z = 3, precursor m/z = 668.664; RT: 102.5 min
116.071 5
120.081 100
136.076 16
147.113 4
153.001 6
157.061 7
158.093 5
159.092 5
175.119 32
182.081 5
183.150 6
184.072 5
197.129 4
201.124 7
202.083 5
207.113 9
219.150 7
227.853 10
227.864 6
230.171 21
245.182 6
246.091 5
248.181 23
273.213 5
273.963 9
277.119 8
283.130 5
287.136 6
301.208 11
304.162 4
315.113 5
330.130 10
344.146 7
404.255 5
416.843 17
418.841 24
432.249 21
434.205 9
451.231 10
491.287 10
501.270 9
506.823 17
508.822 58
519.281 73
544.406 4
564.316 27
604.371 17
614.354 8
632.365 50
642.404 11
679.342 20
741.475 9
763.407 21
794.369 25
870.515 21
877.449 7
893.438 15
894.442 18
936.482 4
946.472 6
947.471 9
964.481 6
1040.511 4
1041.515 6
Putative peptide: (tmt)-AMSIMNSFVN(deam)DIFER
Certainty: 0.99
Molecular formula: C85[13C]4H139N20[15N]O27S2
Monoisotopic mass: 2002.9695 Da
Bond coverage: 14 of 14
Source protein: Histone H2B (His2B, P02283)
Neutral mass: 2002.970 Da
Order taken from the database: none
Interpreted peaks:
116.071 5 ?
120.081 100 F immonium
136.076 16 ?
147.113 4 ?
153.001 6 ?
157.061 7 ?
158.093 5 y1-NH3
159.092 5 ?
175.119 32 y1
182.081 5 ?
183.150 6 ?
184.072 5 int. NS-H2O
197.129 4 ?
201.124 7 int. SI
202.083 5 int. NS
207.113 9 ?
219.150 7 ?
227.853 10 ?
227.864 6 ?
230.171 21 tag ion
245.182 6 ?
246.091 5 int. MN
248.181 23 ?
273.213 5 a1
273.963 9 ?
277.119 8 int. FE
283.130 5 ?
287.136 6 y2-NH3
301.208 11 b1
304.162 4 y2
315.113 5 ?
330.130 10 int. VN(deam)D
344.146 7 int. N(deam)DI
404.255 5 a2
416.843 17 ?
418.841 24 ?
432.249 21 b2
434.205 9 y3-NH3
451.231 10 y3
491.287 10 a3
501.270 9 b3-H2O
506.823 17 ?
508.822 58 ?
519.281 73 b3
544.406 4 ?
564.316 27 y4
604.371 17 a4
614.354 8 b4-H2O
632.365 50 b4
642.404 11 ?
679.342 20 y5
741.475 9 ?
763.407 21 b5
794.369 25 y6
870.515 21 ?
877.449 7 b6
893.438 15 y7
894.442 18 ?
936.482 4 a7
946.472 6 b7-H2O
947.471 9 ?
964.481 6 b7
1040.511 4 y8
1041.515 6 ?

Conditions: In terms of species, the sample is from Drosophila melanogaster. Recorded for this sample: extract: iPOND streptavidin pull-down of EdU-labelled nascent chromatin; multiplexed conditions: EdU pulse and thymidine chase replicates. Proteins were proteolysed with trypsin. Fragmented using HCD.